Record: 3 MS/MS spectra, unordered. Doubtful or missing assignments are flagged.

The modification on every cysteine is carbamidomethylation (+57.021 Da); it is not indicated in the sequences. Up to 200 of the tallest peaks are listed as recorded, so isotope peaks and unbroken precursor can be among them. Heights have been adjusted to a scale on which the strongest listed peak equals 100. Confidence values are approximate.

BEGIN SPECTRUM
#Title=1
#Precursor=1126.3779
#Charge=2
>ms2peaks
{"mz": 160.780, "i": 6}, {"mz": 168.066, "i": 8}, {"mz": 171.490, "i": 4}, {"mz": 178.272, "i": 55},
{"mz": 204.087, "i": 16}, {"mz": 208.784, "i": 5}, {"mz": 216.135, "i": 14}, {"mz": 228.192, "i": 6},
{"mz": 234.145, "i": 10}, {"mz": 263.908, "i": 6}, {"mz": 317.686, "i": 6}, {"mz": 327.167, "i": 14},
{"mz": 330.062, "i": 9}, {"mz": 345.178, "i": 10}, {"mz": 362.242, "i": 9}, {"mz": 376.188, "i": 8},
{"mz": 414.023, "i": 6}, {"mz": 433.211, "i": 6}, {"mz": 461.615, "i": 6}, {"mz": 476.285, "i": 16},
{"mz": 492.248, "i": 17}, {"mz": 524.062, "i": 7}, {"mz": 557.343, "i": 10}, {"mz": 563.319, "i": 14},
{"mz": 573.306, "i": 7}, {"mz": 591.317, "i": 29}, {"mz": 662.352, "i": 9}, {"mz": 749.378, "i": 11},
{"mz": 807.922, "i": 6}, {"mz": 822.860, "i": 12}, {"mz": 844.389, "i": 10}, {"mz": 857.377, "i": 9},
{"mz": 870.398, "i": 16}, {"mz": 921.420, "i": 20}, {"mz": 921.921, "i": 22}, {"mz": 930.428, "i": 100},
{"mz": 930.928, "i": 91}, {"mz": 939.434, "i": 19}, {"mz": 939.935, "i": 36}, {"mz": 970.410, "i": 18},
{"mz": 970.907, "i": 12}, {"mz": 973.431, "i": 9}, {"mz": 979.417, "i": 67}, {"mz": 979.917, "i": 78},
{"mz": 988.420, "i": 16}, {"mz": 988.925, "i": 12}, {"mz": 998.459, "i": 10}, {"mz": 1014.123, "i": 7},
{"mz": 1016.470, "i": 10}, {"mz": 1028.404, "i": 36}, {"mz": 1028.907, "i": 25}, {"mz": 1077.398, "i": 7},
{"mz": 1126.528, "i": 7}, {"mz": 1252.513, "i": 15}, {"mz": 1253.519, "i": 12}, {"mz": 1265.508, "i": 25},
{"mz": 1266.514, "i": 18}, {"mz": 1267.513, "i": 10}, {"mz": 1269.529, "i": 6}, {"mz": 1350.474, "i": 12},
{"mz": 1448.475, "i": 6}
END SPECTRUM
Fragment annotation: 216.135 is b2; 234.145 is y2; 327.167 is b3-H2O; 345.178 is b3; 362.242 is y3; 476.285 is y4; 492.248 is b4; 563.319 is a5; 573.306 is b5-H2O; 591.317 is b5; 662.352 is y6; 749.378 is y7; 1077.398 is precursor-H3PO4^2
Best match: SKEFVS(ph)S(ph)DES(ph)S(ph)SGENKSK
How sure: possible
Other contenders: SKEFVS(ph)S(ph)DES(ph)SS(ph)GENKSK (unlikely); SKEFVSS(ph)DES(ph)S(ph)S(ph)GENKSK (unlikely); SKEFVS(ph)S(ph)DESS(ph)S(ph)GENKSK (unlikely)
Localization is not certain.

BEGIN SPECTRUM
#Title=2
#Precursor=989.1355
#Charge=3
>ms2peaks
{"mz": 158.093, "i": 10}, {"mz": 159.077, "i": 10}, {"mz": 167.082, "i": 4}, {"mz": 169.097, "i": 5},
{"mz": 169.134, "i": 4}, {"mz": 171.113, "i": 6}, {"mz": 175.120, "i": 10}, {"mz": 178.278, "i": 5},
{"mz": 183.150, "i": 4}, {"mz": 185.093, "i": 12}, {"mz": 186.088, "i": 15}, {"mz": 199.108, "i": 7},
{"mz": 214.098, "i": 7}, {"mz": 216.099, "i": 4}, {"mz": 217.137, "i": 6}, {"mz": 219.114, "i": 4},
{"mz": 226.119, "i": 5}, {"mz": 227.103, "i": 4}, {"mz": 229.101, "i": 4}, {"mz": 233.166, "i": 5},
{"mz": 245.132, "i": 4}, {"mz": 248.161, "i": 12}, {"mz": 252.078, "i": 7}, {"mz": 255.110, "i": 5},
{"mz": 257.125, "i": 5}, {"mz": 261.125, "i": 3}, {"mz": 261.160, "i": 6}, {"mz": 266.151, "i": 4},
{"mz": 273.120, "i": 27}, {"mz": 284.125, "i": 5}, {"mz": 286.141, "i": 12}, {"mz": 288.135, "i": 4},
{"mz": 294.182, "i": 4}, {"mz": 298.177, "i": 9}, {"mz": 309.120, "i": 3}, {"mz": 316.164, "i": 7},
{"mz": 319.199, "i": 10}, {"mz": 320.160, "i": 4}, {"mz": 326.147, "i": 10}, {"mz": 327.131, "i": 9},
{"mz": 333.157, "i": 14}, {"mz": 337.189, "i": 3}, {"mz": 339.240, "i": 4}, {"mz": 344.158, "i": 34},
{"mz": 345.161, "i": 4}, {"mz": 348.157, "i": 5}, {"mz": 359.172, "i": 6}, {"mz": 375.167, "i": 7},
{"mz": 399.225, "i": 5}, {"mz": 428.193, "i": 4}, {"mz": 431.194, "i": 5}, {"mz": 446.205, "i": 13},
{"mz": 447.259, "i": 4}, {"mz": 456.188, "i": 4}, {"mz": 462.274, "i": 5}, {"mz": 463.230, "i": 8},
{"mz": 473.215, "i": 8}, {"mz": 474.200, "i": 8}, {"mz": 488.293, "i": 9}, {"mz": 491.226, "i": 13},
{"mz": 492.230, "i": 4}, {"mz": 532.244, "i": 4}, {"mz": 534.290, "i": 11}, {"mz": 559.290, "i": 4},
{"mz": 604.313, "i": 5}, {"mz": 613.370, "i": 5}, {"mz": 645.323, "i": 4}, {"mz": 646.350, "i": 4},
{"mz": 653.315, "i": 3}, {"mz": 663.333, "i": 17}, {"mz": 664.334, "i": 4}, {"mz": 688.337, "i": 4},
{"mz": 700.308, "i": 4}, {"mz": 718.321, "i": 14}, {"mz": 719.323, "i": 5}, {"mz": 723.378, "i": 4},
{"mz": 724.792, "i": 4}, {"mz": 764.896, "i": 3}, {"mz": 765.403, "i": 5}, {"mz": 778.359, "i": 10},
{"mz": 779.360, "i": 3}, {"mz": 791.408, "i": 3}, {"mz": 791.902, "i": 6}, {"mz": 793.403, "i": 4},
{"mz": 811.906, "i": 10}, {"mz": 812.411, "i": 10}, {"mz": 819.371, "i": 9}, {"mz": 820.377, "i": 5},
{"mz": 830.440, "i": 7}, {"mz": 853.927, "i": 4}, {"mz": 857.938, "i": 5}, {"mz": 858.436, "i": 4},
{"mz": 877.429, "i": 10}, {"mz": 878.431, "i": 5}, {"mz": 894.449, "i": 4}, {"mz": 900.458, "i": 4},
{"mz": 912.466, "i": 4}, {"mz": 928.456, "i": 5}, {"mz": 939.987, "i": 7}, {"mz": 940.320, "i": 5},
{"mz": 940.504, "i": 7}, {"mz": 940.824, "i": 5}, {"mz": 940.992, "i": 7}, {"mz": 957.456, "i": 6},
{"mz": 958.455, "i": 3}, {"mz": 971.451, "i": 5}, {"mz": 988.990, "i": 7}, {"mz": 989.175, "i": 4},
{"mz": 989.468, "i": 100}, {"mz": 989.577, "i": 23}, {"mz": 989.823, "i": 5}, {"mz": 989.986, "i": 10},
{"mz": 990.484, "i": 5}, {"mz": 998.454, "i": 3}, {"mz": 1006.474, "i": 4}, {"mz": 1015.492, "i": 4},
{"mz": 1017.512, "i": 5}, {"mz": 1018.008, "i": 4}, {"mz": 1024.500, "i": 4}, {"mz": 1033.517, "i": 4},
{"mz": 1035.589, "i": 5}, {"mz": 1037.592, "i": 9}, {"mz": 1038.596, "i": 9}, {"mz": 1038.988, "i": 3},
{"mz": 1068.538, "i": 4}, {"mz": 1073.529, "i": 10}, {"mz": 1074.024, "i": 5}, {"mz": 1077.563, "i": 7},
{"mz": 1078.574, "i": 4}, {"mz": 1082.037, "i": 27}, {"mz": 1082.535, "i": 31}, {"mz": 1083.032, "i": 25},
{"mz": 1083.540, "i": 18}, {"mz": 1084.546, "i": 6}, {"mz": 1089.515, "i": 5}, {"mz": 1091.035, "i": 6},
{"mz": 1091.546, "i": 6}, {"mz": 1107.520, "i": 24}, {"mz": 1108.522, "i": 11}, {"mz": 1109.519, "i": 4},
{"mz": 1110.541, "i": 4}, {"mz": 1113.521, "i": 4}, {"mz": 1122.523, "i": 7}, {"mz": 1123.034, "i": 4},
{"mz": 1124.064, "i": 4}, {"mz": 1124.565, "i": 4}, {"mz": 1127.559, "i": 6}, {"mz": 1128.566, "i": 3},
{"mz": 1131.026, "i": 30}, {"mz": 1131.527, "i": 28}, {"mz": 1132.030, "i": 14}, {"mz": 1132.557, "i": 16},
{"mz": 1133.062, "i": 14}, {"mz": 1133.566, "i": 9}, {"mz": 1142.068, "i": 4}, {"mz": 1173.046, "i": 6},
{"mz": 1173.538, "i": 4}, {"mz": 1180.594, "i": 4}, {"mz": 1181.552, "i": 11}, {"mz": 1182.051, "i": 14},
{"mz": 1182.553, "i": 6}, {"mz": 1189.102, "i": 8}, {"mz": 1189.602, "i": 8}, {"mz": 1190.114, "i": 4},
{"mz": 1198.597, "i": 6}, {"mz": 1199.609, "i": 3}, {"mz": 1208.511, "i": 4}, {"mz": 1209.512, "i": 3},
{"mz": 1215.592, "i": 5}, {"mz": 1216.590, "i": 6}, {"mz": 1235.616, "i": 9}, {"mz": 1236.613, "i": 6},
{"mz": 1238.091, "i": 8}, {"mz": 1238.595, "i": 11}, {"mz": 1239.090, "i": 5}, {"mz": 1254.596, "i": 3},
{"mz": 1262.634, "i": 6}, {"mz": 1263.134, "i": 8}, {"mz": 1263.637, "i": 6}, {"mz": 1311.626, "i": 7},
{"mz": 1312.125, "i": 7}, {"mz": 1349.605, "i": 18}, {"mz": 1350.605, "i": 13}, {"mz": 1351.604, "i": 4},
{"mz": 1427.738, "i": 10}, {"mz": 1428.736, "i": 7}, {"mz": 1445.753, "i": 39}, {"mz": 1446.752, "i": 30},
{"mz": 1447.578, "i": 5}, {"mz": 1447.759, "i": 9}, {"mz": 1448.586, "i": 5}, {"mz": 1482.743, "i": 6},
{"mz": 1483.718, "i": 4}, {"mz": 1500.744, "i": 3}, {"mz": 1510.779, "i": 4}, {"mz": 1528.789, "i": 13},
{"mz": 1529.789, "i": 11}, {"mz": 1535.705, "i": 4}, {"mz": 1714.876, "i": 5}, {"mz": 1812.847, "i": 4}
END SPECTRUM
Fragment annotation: 158.093 is int(AN-CO); 159.077 is b2; 167.082 is int(PS-H2O); 171.113 is int(TP-CO); 185.093 is int(PS); 186.088 is int(AN); 199.108 is int(TP); 216.099 is int(SQ); 219.114 is int(AF); 233.166 is int(FL-CO); 248.161 is y2; 255.110 is b3-H2O; 257.125 is int(ANA); 261.160 is int(FL); 273.120 is b3; 286.141 is int(TPS); 288.135 is int(TW); 316.164 is a4; 319.199 is y3; 326.147 is b4-H2O; 327.131 is b4-NH3; 333.157 is int(NAF); 339.240 is int(PLK); 344.158 is b4; 345.161 is b4 M+1; 348.157 is int(PSY); 399.225 is int(LTPS); 447.259 is y4; 463.230 is a5; 473.215 is b5-H2O; 474.200 is b5-NH3; 491.226 is b5; 492.230 is b5 M+1; 534.290 is y5; 604.313 is b6; 645.323 is y6-H2O; 663.333 is y6; 664.334 is y6 M+1; 688.337 is b7-NH3; 723.378 is y13^2; 764.896 is y14-H3PO4^2; 765.403 is y14-H3PO4^2 M+1; 778.359 is y7; 779.360 is y7 M+1; 857.938 is y15-H3PO4^2; 858.436 is y15-H3PO4^2 M+1; 877.429 is y8; 878.431 is y8 M+1; 957.456 is y16^2; 1006.474 is y9; 1033.517 is y18-H3PO4^2; 1038.988 is y17^2; 1082.037 is y19-H3PO4^2; 1082.535 is y19-H3PO4^2 M+1; 1083.032 is y19-H3PO4^2 M+2; 1083.540 is y19-H3PO4^2 M+3; 1089.515 is y10-H2O; 1107.520 is y10; 1108.522 is y10 M+1; 1109.519 is y10 M+2; 1110.541 is y10 M+3; 1122.523 is y19-NH3^2; 1123.034 is y19-NH3^2 M+1; 1131.026 is y19^2; 1131.527 is y19^2 M+1; 1132.030 is y19^2 M+2; 1132.557 is y20-H3PO4^2; 1133.062 is y20-H3PO4^2 M+1; 1133.566 is y20-H3PO4^2 M+2; 1173.046 is y20-NH3^2; 1173.538 is y20-NH3^2 M+1; 1181.552 is y20^2; 1182.051 is y20^2 M+1; 1182.553 is y20^2 M+2; 1189.102 is y21-H3PO4^2; 1189.602 is y21-H3PO4^2 M+1; 1190.114 is y21-H3PO4^2 M+2; 1235.616 is y11; 1236.613 is y11 M+1; 1238.091 is y21^2; 1238.595 is y21^2 M+1; 1239.090 is y21^2 M+2; 1262.634 is y22-H3PO4^2; 1263.134 is y22-H3PO4^2 M+1; 1263.637 is y22-H3PO4^2 M+2; 1311.626 is y22^2; 1312.125 is y22^2 M+1; 1427.738 is y13-H2O; 1428.736 is y13-H2O M+1; 1445.753 is y13; 1446.752 is y13 M+1; 1447.759 is y13 M+2; 1528.789 is y14-H3PO4; 1529.789 is y14-H3PO4 M+1; 1714.876 is y15-H3PO4; 1812.847 is y15
Best match: SANAFLTPSYTWT(ph)PLKTEVDESQATK
How sure: confident
Other contenders: -
Chemical formula: C129H198N31O47P; Backbone bonds with an ion: 20 of 25; Stretches of unproven order: S1-A2, P8-S9, W12-T13, P14-L15, T25-K26

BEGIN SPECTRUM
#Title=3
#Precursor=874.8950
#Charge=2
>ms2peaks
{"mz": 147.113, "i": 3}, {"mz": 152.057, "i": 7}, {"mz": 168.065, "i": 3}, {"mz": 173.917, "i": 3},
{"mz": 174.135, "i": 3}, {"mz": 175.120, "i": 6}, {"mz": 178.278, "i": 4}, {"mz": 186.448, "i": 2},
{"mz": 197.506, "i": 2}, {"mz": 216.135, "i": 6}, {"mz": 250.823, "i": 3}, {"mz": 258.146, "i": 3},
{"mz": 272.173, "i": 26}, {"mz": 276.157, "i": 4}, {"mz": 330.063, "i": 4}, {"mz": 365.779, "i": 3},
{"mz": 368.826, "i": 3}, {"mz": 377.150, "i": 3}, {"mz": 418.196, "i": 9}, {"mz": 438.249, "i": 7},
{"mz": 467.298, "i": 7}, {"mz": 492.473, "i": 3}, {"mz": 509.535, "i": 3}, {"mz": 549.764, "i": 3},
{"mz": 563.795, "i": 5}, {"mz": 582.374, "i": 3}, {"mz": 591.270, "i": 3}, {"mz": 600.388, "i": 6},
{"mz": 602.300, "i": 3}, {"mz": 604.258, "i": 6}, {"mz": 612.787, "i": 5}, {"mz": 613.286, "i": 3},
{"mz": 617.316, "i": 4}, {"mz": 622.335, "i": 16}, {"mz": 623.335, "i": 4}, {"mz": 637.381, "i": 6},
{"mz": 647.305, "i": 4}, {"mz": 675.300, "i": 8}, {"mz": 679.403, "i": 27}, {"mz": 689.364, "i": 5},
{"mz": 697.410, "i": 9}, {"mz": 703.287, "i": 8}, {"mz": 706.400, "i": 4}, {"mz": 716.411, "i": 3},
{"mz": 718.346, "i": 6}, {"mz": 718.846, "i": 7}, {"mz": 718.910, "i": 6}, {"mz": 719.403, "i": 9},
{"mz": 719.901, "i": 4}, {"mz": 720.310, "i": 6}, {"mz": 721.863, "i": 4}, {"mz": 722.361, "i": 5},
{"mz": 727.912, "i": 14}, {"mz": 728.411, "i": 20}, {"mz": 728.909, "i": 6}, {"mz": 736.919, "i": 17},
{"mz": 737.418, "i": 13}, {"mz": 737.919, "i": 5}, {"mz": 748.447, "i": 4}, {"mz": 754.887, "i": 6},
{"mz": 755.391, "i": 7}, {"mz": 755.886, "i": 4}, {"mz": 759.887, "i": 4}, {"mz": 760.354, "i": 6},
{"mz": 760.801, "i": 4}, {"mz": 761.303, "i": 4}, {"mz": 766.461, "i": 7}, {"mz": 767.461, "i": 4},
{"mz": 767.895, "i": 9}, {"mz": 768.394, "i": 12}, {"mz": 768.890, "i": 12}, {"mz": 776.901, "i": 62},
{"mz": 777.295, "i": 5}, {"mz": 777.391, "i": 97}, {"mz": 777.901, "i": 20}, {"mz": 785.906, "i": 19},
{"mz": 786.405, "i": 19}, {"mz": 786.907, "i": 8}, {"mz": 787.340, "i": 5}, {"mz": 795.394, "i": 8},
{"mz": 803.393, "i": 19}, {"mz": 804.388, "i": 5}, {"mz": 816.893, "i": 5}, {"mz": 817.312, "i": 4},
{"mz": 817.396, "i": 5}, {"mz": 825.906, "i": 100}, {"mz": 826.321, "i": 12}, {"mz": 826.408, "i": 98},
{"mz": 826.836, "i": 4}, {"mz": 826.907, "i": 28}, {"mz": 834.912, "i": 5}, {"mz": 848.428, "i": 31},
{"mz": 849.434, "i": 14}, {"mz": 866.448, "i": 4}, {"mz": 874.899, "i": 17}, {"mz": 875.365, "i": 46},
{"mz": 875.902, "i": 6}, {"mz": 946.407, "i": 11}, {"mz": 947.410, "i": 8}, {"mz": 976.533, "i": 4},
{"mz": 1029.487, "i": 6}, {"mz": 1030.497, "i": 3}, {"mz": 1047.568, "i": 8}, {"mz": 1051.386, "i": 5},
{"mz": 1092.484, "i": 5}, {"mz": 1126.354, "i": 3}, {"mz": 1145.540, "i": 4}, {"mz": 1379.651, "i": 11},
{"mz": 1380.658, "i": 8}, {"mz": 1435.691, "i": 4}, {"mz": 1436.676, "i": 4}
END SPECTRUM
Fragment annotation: 175.120 is y1; 216.135 is b2; 272.173 is y2; 418.196 is b4; 438.249 is y4-H3PO4; 604.258 is b6; 617.316 is y12-H3PO4^2; 622.335 is y6-H3PO4; 623.335 is y6-H3PO4 M+1; 647.305 is b13-NH3^2; 675.300 is b7; 703.287 is y6-NH3; 718.346 is y14-H3PO4^2; 718.846 is y14-H3PO4^2 M+1; 720.310 is y6; 803.393 is b8; 804.388 is b8 M+1; 825.906 is precursor-H3PO4^2; 826.408 is precursor-H3PO4^2 M+1; 826.907 is precursor-H3PO4^2 M+2; 848.428 is y8-H3PO4; 849.434 is y8-H3PO4 M+1; 874.899 is precursor^2; 946.407 is y8; 947.410 is y8 M+1; 976.533 is y9-H3PO4; 1029.487 is b10; 1030.497 is b10 M+1; 1047.568 is y10-H3PO4; 1145.540 is y10; 1379.651 is b14-H3PO4; 1380.658 is b14-H3PO4 M+1; 1435.691 is y14-H3PO4; 1436.676 is y14-H3PO4 M+1
Best match: SKSDGEAKPEPSPS(ph)PR
How sure: probable
Other contenders: SKSDGEAKPEPS(ph)PSPR (unlikely)
Localization is not certain.
Chemical formula: C69H114N21O30P; Backbone bonds with an ion: 8 of 15; Stretches of unproven order: S1-K2, S3-D4, G5-E6, P9-E10, P11-S14

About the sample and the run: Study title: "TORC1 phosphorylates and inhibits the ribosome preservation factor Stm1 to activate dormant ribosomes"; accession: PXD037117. The study covers Saccharomyces cerevisiae and Homo sapiens. What were the spectra measured on? Orbitrap Fusion Lumos.